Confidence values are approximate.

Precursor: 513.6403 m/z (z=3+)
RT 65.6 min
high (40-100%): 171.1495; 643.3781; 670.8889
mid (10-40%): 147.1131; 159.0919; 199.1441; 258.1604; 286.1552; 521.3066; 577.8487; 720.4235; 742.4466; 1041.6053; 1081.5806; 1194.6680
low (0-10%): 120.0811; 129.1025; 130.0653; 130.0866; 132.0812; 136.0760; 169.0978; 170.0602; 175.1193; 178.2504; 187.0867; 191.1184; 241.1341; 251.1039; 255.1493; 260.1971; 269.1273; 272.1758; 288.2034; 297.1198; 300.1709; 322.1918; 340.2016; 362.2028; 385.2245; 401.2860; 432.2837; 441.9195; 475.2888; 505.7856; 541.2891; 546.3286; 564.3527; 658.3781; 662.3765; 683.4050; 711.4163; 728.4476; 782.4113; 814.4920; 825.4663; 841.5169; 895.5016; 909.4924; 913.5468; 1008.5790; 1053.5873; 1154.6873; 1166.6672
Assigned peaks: y1 +K (147.1131), y2 +L (260.1971), y4 +TA (432.2837), y6 +PE (658.3781), y8 +VR (913.5468), y9 +Q (1041.6053), y9^2+ (521.3066), y10 +L (1154.6873), y10^2+ (577.8487), y11^2+ +W (670.8889), y12^2+ +V (720.4235), b2 +VV (199.1441), b3 +W (385.2245), y1-18 (129.1025), y1-17 (130.0866), y11-17^2+ (662.3765), y12-18^2+ (711.4163), a2 (171.1495), int. WL-28 (272.1758), int. WL (300.1709), immonium W (159.0919)
Proposed peptide: VVWLQVRPETALK [confident, 99%]
PTMs: none; Elemental formula: C72H119N19O18; Calculated mass: 1537.8980 Da; Mass error: +0.7 ppm; Cleavages seen: 9 of 12; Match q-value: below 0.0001; Residues the ladder does not order: V6-R7, P8-E9, T10-A11
Probable co-eluting peptide: WVVPALNTK/2 at m/z 514.30, with b2 (286.1552), y3 (362.2028), y4 (475.2888), y5 (546.3286), y6 (643.3781), y7 (742.4466), y8 (841.5169)

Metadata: The sample comes from Moorella thermoacetica ATCC 39073. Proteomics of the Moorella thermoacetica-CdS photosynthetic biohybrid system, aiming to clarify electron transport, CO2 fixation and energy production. The enzyme used for digestion was trypsin. Acquisition details: instrument Orbitrap Fusion Lumos, fragmentation HCD.